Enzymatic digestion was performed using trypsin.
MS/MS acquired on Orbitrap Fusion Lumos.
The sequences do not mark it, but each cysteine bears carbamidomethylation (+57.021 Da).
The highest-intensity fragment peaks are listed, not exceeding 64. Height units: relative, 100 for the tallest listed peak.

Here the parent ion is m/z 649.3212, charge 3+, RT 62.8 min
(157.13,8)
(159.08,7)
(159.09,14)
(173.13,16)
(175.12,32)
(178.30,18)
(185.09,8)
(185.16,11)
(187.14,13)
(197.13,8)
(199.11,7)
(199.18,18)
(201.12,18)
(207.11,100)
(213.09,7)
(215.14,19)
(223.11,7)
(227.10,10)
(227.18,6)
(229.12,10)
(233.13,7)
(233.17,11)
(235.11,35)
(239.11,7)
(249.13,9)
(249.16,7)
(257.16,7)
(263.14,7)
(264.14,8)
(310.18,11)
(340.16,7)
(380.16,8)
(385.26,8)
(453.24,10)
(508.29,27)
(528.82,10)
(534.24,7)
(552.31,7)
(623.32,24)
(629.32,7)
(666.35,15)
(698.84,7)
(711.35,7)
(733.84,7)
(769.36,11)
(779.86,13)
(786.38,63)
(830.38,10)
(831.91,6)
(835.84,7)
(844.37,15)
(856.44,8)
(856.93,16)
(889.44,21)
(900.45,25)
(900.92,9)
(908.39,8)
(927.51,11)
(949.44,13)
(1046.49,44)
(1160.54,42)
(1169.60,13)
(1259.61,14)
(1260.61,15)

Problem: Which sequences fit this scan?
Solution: SFITTHVNPYYDSFVR
Match probability: 0.99

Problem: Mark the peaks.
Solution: 175.12 y(1); 187.14 int(IT-CO); 197.13 int(IT-H2O); 207.11 a(2); 215.14 int(IT); 235.11 b(2); 239.11 int(TH); 257.16 y(2)-NH3; 340.16 int(TTH); 453.24 int(ITTH); 508.29 y(4); 623.32 y(5); 698.84 y(11)^2; 786.38 y(6); 900.45 b(8); 949.44 y(7); 1046.49 y(8); 1160.54 y(9); 1259.61 y(10); 1260.61 y(10) iso1

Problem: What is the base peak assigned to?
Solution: The m/z 207.11 peak is a(2), meaning the first 2 residues (SF), charge 1+, minus CO.

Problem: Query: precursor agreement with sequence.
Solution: Computed m/z 649.3196, giving +2.4 ppm error.

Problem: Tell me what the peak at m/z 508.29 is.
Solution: Ion: y(4). m/z: 508.29. Corresponds to the last 4 residues (SFVR), charge 1+.